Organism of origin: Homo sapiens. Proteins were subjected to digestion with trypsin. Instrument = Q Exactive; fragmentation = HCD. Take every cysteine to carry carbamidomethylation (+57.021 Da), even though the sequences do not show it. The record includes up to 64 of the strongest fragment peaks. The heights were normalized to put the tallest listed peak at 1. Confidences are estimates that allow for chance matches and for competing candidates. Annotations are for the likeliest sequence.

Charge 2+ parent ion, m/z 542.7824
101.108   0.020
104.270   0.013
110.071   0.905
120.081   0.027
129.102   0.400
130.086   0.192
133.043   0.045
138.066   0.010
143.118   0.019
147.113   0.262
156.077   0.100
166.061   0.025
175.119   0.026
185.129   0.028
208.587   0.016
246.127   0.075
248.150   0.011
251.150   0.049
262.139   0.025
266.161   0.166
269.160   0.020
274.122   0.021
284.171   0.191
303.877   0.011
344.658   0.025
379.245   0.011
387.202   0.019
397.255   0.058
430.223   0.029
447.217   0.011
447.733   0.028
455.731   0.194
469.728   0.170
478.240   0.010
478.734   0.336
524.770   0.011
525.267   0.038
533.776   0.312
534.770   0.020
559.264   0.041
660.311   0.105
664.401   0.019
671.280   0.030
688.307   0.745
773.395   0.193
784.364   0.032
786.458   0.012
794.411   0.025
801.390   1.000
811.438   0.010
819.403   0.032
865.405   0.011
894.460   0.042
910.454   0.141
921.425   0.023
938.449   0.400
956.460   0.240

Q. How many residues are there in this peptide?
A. Residues: 8.

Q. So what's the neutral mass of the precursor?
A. 1083.550 Da, which is the difference m/z − 1.00728 multiplied by 2.

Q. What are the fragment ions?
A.
- 147.113: y1 +K
- 284.171: y2 +H
- 397.255: y3 +I
- 811.438: y6 +REE
- 274.122: b2 +CL
- 430.223: b3 +R
- 559.264: b4 +E
- 688.307: b5 +E
- 344.658: b5++
- 801.390: b6 +I
- 938.449: b7 +H
- 469.728: b7++
- 129.102: y1-H2O
- 130.086: y1-NH3
- 266.161: y2-H2O
- 379.245: y3-H2O
- 794.411: y6-NH3
- 671.280: b5-NH3
- 784.364: b6-NH3
- 921.425: b7-NH3
- 133.043: a1
- 246.127: a2
- 660.311: a5
- 773.395: a6
- 910.454: a7
- 533.776: precursor-H2O++
- 251.150: internal IH
- 101.108: immonium K
- 110.071: immonium H

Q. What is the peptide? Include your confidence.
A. CLREEIHK (confidence 99%)

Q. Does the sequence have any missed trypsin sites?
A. No cut occurred after R3, so the count is 1.

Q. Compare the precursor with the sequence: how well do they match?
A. The error is +0.7 ppm relative to the theoretical m/z of 542.7820.

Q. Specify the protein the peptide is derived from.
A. Transmembrane emp24 domain-containing protein 10 (TMED10, P49755), residues 43 to 50.